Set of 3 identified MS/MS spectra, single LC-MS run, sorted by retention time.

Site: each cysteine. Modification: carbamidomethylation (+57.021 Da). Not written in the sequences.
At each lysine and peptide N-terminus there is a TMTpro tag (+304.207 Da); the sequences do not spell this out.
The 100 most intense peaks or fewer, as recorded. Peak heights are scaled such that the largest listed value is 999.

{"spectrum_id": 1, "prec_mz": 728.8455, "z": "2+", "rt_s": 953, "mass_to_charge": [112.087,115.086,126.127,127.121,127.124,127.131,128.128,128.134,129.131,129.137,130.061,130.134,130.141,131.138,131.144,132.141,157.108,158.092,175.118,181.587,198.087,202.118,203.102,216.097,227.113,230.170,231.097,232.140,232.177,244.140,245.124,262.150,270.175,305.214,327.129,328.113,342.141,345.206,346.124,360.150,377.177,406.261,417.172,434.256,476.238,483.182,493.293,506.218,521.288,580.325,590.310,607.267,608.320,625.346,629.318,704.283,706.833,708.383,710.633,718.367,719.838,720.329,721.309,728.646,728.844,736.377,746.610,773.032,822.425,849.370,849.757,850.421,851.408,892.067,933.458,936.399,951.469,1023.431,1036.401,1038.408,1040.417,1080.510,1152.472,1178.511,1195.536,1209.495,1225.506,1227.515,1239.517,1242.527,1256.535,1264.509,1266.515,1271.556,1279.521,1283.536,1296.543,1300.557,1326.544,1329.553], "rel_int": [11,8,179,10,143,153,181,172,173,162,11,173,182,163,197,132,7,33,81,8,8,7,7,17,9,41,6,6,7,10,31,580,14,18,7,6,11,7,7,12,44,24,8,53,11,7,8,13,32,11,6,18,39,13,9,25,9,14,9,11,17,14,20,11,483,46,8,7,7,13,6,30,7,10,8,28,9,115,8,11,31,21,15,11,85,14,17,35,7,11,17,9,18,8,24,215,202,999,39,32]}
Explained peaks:
- 175.118: y1
- 262.150: y2
- 377.177: y3
- 506.218: y4
- 607.267: y5
- 721.309: y6
- 849.370: y7
- 936.399: y8
- 1023.431: y9
- 434.256: b1
- 521.288: b2
- 608.320: b3
- 736.377: b4
- 850.421: b5
- 951.469: b6
- 1080.510: b7
- 1195.536: b8
- 157.108: y1-18
- 158.092: y1-17
- 244.140: y2-18
- 245.124: y2-17
- 360.150: y3-17
- 704.283: y6-17
- 590.310: b3-18
- 718.367: b4-18
- 933.458: b6-18
- 1178.511: b8-17
- 406.261: a1
- 493.293: a2
- 580.325: a3
- 708.383: a4
- 822.425: a5
- 719.838: p-18(2+)
- 720.329: p-17(2+)
- 728.844: p(2+)
- 198.087: internal SQ-18
- 203.102: internal TE-28
- 216.097: internal SQ
- 231.097: internal TE
- 328.113: internal TED-18
- 346.124: internal TED
- 417.172: internal SSQN
- 112.087: Imm-R-17
- 305.214: cleaved tag
- 126.127: tag reporter
- 127.121: tag reporter
- 127.124: tag reporter
- 127.131: tag reporter
- 128.128: tag reporter
- 128.134: tag reporter
- 129.131: tag reporter
- 129.137: tag reporter
- 130.134: tag reporter
- 130.141: tag reporter
- 131.138: tag reporter
- 131.144: tag reporter
- 132.141: tag reporter
Potential peptides:
  ESSQNTEDSR | 0.99

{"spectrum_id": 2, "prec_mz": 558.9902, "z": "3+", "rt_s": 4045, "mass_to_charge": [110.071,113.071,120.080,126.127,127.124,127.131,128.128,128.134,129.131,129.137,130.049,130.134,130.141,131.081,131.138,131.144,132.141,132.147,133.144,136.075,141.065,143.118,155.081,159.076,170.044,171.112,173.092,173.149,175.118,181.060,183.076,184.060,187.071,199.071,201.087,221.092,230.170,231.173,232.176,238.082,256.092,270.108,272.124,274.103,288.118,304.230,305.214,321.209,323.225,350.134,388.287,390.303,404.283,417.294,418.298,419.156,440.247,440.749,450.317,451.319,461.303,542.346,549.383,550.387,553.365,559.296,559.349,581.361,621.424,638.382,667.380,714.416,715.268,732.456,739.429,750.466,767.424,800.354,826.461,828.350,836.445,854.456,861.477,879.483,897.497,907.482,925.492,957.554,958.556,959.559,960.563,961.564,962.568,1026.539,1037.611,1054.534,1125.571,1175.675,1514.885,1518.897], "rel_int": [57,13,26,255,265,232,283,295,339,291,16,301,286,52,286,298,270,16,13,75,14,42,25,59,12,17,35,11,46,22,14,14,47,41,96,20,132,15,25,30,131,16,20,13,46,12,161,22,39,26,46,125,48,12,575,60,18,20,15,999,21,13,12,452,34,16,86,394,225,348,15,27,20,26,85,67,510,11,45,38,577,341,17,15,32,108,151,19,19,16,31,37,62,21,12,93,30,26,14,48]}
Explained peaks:
- 451.319: y1
- 550.387: y2
- 621.424: y3
- 750.466: y4
- 418.298: b1
- 581.361: b2
- 638.382: b3
- 767.424: b4
- 854.456: b5
- 925.492: b6
- 1054.534: b7
- 1125.571: b8
- 732.456: y4-18
- 836.445: b5-18
- 907.482: b6-18
- 390.303: a1
- 553.365: a2
- 739.429: a4
- 826.461: a5
- 897.497: a6
- 1026.539: a7
- 131.081: internal SA-28
- 141.065: internal SA-18
- 143.118: internal AV-28
- 159.076: internal SA
- 171.112: internal AV
- 173.092: internal AE-28
- 183.076: internal AE-18
- 187.071: internal GE
- 201.087: internal AE
- 221.092: internal YG
- 256.092: internal GES-18
- 270.108: internal ESA-18
- 272.124: internal AEA
- 274.103: internal GES
- 288.118: internal ESA
- 350.134: internal YGE
- 136.075: Imm-Y
- 305.214: cleaved tag
- 126.127: tag reporter
- 127.124: tag reporter
- 127.131: tag reporter
- 128.128: tag reporter
- 128.134: tag reporter
- 129.131: tag reporter
- 129.137: tag reporter
- 130.134: tag reporter
- 130.141: tag reporter
- 131.138: tag reporter
- 131.144: tag reporter
- 132.141: tag reporter
- 132.147: tag reporter
- 133.144: tag reporter
Potential peptides:
  IYGESAEAVK | 0.99

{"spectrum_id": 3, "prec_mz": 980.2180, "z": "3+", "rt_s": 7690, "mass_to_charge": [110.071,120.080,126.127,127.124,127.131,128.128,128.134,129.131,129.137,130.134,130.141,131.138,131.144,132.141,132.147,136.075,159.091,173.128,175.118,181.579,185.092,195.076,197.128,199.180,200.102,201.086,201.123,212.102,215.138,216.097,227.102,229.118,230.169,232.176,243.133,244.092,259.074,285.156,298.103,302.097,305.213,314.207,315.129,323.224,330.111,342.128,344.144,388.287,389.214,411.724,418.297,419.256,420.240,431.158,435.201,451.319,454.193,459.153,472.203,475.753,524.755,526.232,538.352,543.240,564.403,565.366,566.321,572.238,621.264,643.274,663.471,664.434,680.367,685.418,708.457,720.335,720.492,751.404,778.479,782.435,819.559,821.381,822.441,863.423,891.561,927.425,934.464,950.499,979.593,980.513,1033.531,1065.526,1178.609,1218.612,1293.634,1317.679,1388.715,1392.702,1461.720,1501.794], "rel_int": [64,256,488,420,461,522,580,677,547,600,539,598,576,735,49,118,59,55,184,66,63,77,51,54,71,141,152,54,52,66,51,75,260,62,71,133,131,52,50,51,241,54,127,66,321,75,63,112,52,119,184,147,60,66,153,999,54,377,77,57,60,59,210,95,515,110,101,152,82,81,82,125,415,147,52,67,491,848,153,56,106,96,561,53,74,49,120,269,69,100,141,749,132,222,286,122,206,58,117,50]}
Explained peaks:
- 451.319: y1
- 564.403: y2
- 663.471: y3
- 720.492: y4
- 819.559: y5
- 419.256: b1
- 566.321: b2
- 680.367: b3
- 751.404: b4
- 822.441: b5
- 950.499: b6
- 1065.526: b7
- 1178.609: b8
- 1293.634: b9
- 1392.702: b10
- 1461.720: b11-18
- 173.128: internal SL-28
- 200.102: internal AQ
- 201.123: internal SL
- 215.138: internal LE-28
- 216.097: internal QD-28
- 229.118: internal DL
- 243.133: internal LE
- 244.092: internal QD
- 302.097: internal EGD
- 314.207: internal SLL
- 315.129: internal AQD
- 344.144: internal DLD
- 472.203: internal QDLD
- 120.080: Imm-F
- 305.213: cleaved tag
- 126.127: tag reporter
- 127.124: tag reporter
- 127.131: tag reporter
- 128.128: tag reporter
- 128.134: tag reporter
- 129.131: tag reporter
- 129.137: tag reporter
- 130.134: tag reporter
- 130.141: tag reporter
- 131.138: tag reporter
- 131.144: tag reporter
- 132.141: tag reporter
- 132.147: tag reporter
Potential peptides:
  NFNAAQDLDVSLLEGDLVGVIK | 0.99

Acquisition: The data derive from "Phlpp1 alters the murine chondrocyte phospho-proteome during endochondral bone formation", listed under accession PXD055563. Organism of origin: Mus musculus. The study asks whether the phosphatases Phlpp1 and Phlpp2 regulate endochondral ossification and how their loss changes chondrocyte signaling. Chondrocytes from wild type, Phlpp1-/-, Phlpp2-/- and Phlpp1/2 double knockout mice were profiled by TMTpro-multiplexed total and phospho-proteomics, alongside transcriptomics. The sample: material: chondrocytes; extract: total protein (unenriched); fraction: 03. Protein digestion was performed with trypsin. Run on Orbitrap Fusion Lumos.